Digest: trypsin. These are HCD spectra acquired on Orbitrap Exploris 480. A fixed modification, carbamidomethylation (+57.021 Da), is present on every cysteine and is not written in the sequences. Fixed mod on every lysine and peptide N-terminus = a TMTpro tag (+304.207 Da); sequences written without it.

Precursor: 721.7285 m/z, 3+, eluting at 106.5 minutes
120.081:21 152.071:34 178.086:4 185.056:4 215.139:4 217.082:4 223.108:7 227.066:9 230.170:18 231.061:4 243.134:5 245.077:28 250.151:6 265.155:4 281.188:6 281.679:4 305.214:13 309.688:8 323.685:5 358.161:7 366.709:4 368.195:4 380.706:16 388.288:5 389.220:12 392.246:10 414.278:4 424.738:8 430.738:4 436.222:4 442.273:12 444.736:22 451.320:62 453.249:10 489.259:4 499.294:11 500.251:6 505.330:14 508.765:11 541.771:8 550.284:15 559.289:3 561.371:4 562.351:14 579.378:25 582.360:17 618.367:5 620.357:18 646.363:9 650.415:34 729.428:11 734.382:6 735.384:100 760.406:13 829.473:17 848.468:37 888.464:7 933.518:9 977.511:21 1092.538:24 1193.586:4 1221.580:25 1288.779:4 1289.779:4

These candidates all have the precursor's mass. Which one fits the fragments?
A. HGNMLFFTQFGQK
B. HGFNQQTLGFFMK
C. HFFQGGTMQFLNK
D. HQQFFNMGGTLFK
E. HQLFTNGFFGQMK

The answer is HGFNQQTLGFFMK, option B. How many b and y ions does each candidate match? 5 for A, 15 for B, 2 for C, 2 for D and 3 for E.

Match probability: 99%
Ions assigned: {"120.081": "imm F", "250.151": "b2(2+)", "305.214": "intact tag", "323.685": "b3(2+)", "380.706": "b4(2+)", "414.278": "a1", "436.222": "b5-NH3(2+)", "442.273": "b1", "444.736": "b5(2+)", "451.320": "y1", "499.294": "b2", "500.251": "b6-NH3(2+)", "508.765": "b6(2+)", "550.284": "b7-H2O(2+)", "559.289": "b7(2+)", "582.360": "y2", "618.367": "a3", "646.363": "b3", "729.428": "y3", "760.406": "b4", "888.464": "b5", "933.518": "y5"}